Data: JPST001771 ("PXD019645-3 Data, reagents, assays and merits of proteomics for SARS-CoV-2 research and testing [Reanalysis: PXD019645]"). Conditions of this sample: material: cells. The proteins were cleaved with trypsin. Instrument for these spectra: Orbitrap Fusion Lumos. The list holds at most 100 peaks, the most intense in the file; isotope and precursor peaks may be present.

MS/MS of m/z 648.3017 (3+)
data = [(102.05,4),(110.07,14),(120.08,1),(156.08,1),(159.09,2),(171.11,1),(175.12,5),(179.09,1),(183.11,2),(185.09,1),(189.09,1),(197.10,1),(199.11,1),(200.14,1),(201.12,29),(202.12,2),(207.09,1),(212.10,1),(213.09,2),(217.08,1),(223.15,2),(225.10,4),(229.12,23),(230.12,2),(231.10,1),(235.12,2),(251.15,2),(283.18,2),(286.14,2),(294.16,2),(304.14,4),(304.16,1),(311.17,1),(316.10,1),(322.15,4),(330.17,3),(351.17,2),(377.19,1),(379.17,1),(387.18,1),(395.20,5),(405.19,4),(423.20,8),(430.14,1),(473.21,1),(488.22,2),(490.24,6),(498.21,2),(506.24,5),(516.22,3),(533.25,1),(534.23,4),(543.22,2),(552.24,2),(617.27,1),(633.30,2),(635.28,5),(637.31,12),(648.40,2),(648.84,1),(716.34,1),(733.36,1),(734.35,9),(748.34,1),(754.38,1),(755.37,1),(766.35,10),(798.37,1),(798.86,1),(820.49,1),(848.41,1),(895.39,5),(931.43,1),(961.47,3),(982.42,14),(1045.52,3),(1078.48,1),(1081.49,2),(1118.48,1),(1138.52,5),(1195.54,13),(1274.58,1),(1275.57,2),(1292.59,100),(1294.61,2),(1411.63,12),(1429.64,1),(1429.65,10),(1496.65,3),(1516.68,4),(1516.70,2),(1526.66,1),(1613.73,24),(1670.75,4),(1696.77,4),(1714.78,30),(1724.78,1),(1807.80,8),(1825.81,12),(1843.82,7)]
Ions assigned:
175.12  y1
304.16  y2
490.24  y3
637.31  y4
766.35  y5
895.39  y6
982.42  y7
1081.49  y8
1138.52  y9
1195.54  y10
1292.59  y11
1429.65  y12
1516.68  y13
1613.73  y14
1714.78  y15
1843.82  y16
229.12  b2
330.17  b3
961.47  b10
473.21  y3-NH3
748.34  y5-H2O
1274.58  y11-H2O
1275.57  y11-NH3
1411.63  y12-H2O
798.86  y14-NH3²⁺
1696.77  y15-H2O
1825.81  y16-H2O
633.30  b6-H2O
201.12  a2
171.11  internal-TP-CO
185.09  internal-PS
189.09  internal-SE-CO
197.10  internal-SH-CO
199.11  internal-TP
207.09  internal-SH-H2O
212.10  internal-PGG
213.09  internal-ET-H2O
217.08  internal-SE
225.10  internal-SH
231.10  internal-ET
235.12  internal-HP
286.14  internal-TPS
304.14  internal-PSH-H2O
311.17  internal-PGGV
322.15  internal-PSH
379.17  internal-SHPG
423.20  internal-TPSH
102.05  immonium E
110.07  immonium H
120.08  immonium F
159.09  immonium W
230.12  b2 isotope
Assignment: VETPSHPGGVSEEFWER
Confidence: very strong
Close rivals: n/a
Molecular formula: C86H123N23O29 | Precursor mass error: -1.3 ppm | Backbone bonds with an ion: 16 of 16 | Measured neutral mass: 1941.883 Da